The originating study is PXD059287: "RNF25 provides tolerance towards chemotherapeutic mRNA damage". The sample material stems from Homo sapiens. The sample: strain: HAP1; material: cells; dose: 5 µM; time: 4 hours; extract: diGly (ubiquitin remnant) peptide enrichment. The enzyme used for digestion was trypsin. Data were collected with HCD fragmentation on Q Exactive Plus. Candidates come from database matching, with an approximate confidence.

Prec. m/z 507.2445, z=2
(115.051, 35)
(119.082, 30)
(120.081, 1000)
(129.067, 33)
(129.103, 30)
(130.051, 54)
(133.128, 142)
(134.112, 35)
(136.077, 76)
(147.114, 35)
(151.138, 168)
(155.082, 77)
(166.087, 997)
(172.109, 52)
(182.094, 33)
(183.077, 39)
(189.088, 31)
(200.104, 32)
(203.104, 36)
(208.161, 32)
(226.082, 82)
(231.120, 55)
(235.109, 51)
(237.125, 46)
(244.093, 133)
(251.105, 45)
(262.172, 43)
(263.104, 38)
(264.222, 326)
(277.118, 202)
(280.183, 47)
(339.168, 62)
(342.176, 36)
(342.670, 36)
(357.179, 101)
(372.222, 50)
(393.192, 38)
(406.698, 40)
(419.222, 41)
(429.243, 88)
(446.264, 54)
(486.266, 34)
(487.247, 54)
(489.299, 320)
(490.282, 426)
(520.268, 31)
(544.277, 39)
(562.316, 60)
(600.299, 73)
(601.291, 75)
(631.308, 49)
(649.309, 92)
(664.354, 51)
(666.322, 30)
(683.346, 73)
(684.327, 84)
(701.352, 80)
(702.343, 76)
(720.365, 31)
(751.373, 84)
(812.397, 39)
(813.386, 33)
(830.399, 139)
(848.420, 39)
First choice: FDSPESAEK(+4.03)
Estimated probability: 0.40
Next best: n/a
Annotated peaks: 151.138: y1 +K(+4.03) | 280.183: y2 +E | 664.354: y6 | 751.373: y7 +S | 263.104: b2 +FD | 133.128: y1-H2O | 134.112: y1-NH3 | 262.172: y2-H2O | 235.109: a2 | 120.081: immonium F